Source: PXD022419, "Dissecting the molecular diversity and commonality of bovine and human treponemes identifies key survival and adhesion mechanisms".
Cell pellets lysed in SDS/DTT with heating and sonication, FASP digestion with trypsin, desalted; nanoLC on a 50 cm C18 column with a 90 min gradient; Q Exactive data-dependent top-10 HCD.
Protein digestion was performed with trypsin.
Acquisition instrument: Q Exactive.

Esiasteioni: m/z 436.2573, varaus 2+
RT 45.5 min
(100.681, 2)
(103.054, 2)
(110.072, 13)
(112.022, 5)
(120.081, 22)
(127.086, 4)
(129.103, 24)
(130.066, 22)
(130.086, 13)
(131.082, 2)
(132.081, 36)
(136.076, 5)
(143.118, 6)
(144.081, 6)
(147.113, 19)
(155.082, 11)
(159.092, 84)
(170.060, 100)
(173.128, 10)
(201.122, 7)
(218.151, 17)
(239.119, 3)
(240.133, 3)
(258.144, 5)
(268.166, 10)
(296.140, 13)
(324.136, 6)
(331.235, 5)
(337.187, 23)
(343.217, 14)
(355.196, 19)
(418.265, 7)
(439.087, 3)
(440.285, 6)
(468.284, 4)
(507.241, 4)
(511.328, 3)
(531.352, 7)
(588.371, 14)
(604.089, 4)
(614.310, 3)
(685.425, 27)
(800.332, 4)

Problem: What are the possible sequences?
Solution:
- WPGLSIAK, probability 99%

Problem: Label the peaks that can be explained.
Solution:
ion	m/z
y1-H2O	129.103
y1-NH3	130.086
y1	147.113
imm W	159.092
y2-NH3	201.122
y2	218.151
internal GLS-H2O	240.133
internal GLS	258.144
internal PGL	268.166
y3	331.235
y7++	343.217
internal PGLS	355.196
y4	418.265
internal PGLSI	468.284
y5	531.352
y6	588.371
y7	685.425

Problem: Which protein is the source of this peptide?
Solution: DUF2179 domain-containing protein (TPE_1185, S5ZU36, Treponema pedis), residues 150 to 157.

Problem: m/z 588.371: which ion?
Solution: mz=588.371; ion=y6; description=the last 6 residues (GLSIAK), charge 1+

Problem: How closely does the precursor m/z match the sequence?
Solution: By calculation the m/z is 436.2554, which means an error of +4.3 ppm.